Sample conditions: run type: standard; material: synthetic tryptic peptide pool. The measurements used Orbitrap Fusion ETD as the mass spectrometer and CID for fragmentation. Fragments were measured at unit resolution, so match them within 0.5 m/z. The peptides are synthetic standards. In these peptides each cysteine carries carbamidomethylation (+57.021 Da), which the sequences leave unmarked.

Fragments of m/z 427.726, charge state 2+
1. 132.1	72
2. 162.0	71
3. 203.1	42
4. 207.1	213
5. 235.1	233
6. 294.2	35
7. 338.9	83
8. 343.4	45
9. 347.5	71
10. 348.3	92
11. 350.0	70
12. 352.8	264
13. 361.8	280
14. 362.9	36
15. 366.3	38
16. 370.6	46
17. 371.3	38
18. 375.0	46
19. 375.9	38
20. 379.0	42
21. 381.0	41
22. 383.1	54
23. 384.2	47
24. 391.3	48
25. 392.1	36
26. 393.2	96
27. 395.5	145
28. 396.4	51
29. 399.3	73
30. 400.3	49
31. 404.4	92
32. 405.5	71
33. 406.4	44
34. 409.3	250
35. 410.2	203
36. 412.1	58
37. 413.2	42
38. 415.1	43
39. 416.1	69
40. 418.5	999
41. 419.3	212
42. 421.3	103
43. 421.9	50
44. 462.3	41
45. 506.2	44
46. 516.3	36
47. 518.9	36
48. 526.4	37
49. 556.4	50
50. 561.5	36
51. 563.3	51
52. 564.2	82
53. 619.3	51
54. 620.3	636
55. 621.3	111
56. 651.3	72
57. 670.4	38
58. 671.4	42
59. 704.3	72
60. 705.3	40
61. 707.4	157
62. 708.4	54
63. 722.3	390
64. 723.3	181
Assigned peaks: 418.5 (parent-H2O++); 620.3 (y(6)); 235.1 (b(2)); 207.1 (a(2)); 707.4 (y(7)); 621.3 (y(6) isotope); 393.2 (y(3)); 563.3 (y(5)); 506.2 (y(4)); 462.3 (b(5)); 294.2 (y(2))
Call: FSGGIVM(+15.99)K
Estimated confidence: secure, 99%
Mods: oxidation on M7; Bonds covered: 6 of 7; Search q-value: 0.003; Neutral mass: 853.437 Da; Residues whose order the peaks leave open: M7-K8